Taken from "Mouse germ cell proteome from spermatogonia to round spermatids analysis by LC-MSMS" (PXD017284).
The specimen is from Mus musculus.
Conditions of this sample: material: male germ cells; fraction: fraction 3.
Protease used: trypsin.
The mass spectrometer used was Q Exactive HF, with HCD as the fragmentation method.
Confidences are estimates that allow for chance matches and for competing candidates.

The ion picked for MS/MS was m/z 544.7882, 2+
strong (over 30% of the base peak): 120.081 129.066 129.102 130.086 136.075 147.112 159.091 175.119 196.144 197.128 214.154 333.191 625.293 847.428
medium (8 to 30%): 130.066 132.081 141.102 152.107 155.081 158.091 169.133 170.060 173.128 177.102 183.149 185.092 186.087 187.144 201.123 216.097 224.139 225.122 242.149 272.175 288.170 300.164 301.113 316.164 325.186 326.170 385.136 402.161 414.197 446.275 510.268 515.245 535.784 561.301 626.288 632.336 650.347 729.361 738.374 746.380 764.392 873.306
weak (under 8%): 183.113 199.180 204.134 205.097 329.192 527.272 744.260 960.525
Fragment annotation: y1 (147.11); y2 (333.19); y3 (446.28); y4 (561.30); y5 (632.34); y6 (746.38); y7 (847.43); b2 (242.15); y1-18 (129.10); y1-17 (130.09); y2-17 (316.16); y6-17 (729.36); b2-18 (224.14); b2-17 (225.12); b3-18 (325.19); b3-17 (326.17); b5-18 (510.27); b6-18 (625.29); b7-18 (738.37); a2 (214.15); precursor-18^2+ (535.78); NA-28 internal (158.09); NA internal (186.09); TN internal (216.10); NAD internal (301.11); TNAD internal (402.16); NADL internal (414.20); immonium W (159.09)
Proposed peptide: QITNADLWK
Confidence: 99%
Modifications: none; Formula: C49H77N13O15; Calculated monoisotopic mass: 1087.5662 Da; Explained intensity: 55%; Bonds covered: 7 of 8